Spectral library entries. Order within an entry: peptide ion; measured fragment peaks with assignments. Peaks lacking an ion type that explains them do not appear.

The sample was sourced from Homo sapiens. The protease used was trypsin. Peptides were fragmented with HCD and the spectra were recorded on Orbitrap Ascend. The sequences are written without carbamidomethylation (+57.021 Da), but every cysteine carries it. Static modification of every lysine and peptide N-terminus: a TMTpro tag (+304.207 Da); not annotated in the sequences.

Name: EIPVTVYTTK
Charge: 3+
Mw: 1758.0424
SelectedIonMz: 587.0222
peakList:
  136.076: 43  # Imm-Y
  265.119: 16  # YT internal
  434.257: 32  # b1
  451.321: 54  # y1
  519.349: 17  # a2
  547.340: 100  # b2
  552.367: 58  # y2
  653.417: 41  # y3
  715.470: 14  # a4
  743.464: 29  # b4
  816.478: 28  # y4
  826.498: 61  # b5-H2O
  844.508: 26  # b5
  943.581: 15  # b6
Reliability: almost certain

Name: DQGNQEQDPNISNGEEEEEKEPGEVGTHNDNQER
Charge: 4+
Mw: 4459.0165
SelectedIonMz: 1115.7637
peakList:
  175.119: 25  # y1
  305.214: 21  # tag ion
  420.242: 41  # b1
  546.262: 59  # y4
  548.301: 25  # b2
  605.321: 19  # b3
  719.365: 40  # b4
  775.336: 22  # y6
  847.424: 35  # b5
  912.389: 17  # y7
  976.466: 32  # b6
  1007.499: 18  # y15 2+
  1070.458: 24  # y9
  1104.525: 34  # b7
  1202.530: 23  # b8-NH3
  1219.550: 100  # b8
  1452.651: 51  # y13
  1459.157: 20  # y23 2+
Reliability: almost certain

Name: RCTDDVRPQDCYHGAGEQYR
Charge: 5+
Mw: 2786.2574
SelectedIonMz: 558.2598
peakList:
  110.071: 100  # Imm-H
  136.076: 43  # Imm-Y
  158.092: 9  # y1-NH3
  175.119: 11  # y1
  231.161: 6  # b1 2+
  321.155: 4  # y2-NH3
  403.209: 4  # b7 3+
  419.215: 13  # b4 2+
  459.214: 9  # y8 2+
  466.241: 10  # y3
  476.727: 87  # b5 2+
  516.590: 29  # b10 3+
  526.261: 6  # b6 2+
  569.934: 40  # b11 3+
  595.799: 8  # b7-NH3 2+
  612.613: 29  # y15 3+
  612.948: 41  # y15 3+ 13C
  620.761: 6  # y10 2+
  624.288: 46  # b12 3+
  652.304: 35  # y5
  688.982: 5  # b14 3+
  723.343: 23  # y6
  763.332: 5  # y7-NH3
  780.363: 82  # y7
  790.832: 7  # y13 2+
  917.425: 9  # y8
Reliability: almost certain

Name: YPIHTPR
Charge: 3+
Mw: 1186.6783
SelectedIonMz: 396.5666
peakList:
  110.071: 50  # Imm-H
  136.076: 15  # Imm-Y
  158.092: 8  # y1-NH3
  175.119: 24  # y1
  239.114: 9  # HT internal
  246.637: 11  # y4-H2O 2+
  255.146: 8  # y2-NH3
  255.643: 9  # y4 2+
  272.172: 13  # y2
  305.215: 13  # tag ion
  373.220: 14  # y3
  440.282: 23  # a1
  468.278: 100  # b1
  492.267: 9  # y4-H2O
  510.279: 20  # y4
  565.332: 8  # b2
  623.363: 5  # y5
  650.420: 8  # a3
  678.412: 8  # b3
  702.409: 6  # y6-H2O
  720.414: 8  # y6
Reliability: almost certain

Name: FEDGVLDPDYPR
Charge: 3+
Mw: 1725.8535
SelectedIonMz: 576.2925
peakList:
  120.081: 1  # Imm-F
  136.076: 4  # Imm-Y
  158.092: 2  # y1-NH3
  175.119: 9  # y1
  185.092: 3  # DP-CO internal
  201.123: 3  # LD-CO internal
  213.087: 7  # DP internal
  229.118: 4  # LD internal
  245.077: 2  # ED internal
  255.145: 11  # y2-NH3
  272.172: 9  # y2
  305.215: 4  # tag ion
  324.161: 26  # y5 2+
  328.114: 2  # DPD internal
  376.150: 2  # PDY internal
  418.209: 3  # y3-NH3
  424.287: 4  # a1
  435.235: 46  # y3
  452.283: 16  # b1
  533.236: 1  # y4-NH3
  550.262: 15  # y4
  581.326: 11  # b2
  630.289: 3  # y5-NH3
  647.315: 100  # y5
  696.352: 20  # b3
  735.365: 1  # b4-H2O
  753.373: 85  # b4
  762.342: 14  # y6
  824.448: 18  # a5
  834.431: 5  # b5-H2O
  852.442: 37  # b5
  875.425: 15  # y7
  965.530: 2  # b6
  1080.553: 4  # b7
Reliability: almost certain